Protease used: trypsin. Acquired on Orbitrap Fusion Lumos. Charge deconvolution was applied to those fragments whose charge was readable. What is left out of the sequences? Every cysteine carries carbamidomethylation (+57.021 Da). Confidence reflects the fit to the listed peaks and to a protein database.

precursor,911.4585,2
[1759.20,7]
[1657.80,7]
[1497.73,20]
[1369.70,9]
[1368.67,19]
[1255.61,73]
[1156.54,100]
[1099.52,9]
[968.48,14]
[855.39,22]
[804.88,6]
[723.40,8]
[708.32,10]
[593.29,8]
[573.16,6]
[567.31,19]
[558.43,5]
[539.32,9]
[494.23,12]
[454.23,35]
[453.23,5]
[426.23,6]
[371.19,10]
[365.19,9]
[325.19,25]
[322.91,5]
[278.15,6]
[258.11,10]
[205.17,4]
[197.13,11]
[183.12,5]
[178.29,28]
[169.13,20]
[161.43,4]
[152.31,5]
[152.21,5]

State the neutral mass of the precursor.
Evaluating 2 × (m/z − 1.00728) gives 1820.902 Da.

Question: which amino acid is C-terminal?
That is lysine (K).

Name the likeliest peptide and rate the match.
PVQELVGMIFDVESMK, probability 0.99

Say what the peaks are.
169.13 a_2, 197.13 b_2, 258.11 int QE, 278.15 y_2, 325.19 b_3, 365.19 y_3, 426.23 a_4, 454.23 b_4, 494.23 y_4, 539.32 a_5, 567.31 b_5, 593.29 y_5, 708.32 y_6, 723.40 b_7, 804.88 y_14-17(2+), 855.39 y_7, 968.48 y_8, 1099.52 y_9, 1156.54 y_10, 1255.61 y_11, 1368.67 y_12, 1497.73 y_13, 1657.80 b_15-18

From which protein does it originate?
Poly [ADP-ribose] polymerase (Parp1, Q921K2), residues 668 to 683.

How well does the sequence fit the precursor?
Compared with the calculated m/z (911.4599), the error amounts to -1.5 ppm.

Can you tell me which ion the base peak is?
Assignment for m/z 1156.54: y_10, i.e. the last 10 residues (GMIFDVESMK), charge 1+.

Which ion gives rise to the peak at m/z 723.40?
The signal at m/z 723.40 corresponds to b_7, namely the first 7 residues (PVQELVG), charge 1+.